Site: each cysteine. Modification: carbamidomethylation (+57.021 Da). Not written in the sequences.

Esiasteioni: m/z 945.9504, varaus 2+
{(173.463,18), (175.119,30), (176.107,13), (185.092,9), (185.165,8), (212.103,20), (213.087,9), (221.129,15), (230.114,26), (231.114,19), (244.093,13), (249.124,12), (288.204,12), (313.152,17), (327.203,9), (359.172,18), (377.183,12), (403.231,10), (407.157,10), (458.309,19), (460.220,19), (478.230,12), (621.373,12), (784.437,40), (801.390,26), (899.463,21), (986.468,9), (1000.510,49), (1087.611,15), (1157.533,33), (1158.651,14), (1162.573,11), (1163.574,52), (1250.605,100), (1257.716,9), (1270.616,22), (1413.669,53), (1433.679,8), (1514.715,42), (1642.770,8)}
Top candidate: FTQTYSYTDYYGIIR
Certainty: near certain, 99%
Theoretical neutral mass: 1889.8836 Da; Precursor mass error: +1.4 ppm; Bond coverage: 12 of 14; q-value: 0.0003; Precursor neutral mass: 1889.886 Da
What each peak is:
{(173.463,18) unknown, (175.119,30) y1, (176.107,13) unknown, (185.092,9) unknown, (185.165,8) unknown, (212.103,20) TQ-H2O internal, (213.087,9) unknown, (221.129,15) a2, (230.114,26) TQ internal, (231.114,19) b2-H2O, (244.093,13) unknown, (249.124,12) b2, (288.204,12) y2, (313.152,17) unknown, (327.203,9) unknown, (359.172,18) b3-H2O, (377.183,12) b3, (403.231,10) unknown, (407.157,10) unknown, (458.309,19) y4, (460.220,19) b4-H2O, (478.230,12) b4, (621.373,12) y5, (784.437,40) y6, (801.390,26) unknown, (899.463,21) y7, (986.468,9) unknown, (1000.510,49) y8, (1087.611,15) unknown, (1157.533,33) unknown, (1158.651,14) unknown, (1162.573,11) unknown, (1163.574,52) y9, (1250.605,100) y10, (1257.716,9) unknown, (1270.616,22) unknown, (1413.669,53) y11, (1433.679,8) unknown, (1514.715,42) y12, (1642.770,8) y13}

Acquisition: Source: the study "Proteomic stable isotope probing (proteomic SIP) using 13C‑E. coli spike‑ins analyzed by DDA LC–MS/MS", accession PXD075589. Sample conditions: organism: mouse gut microbiome with Escherichia coli spike-in; material: feces peptides spiked with E. coli peptides; treatment: 13C-labeled E. coli peptide spike-in; dose: 2 atom% 13C. The proteins underwent trypsin digestion. Precursors were fragmented using HCD; instrument: Orbitrap Fusion.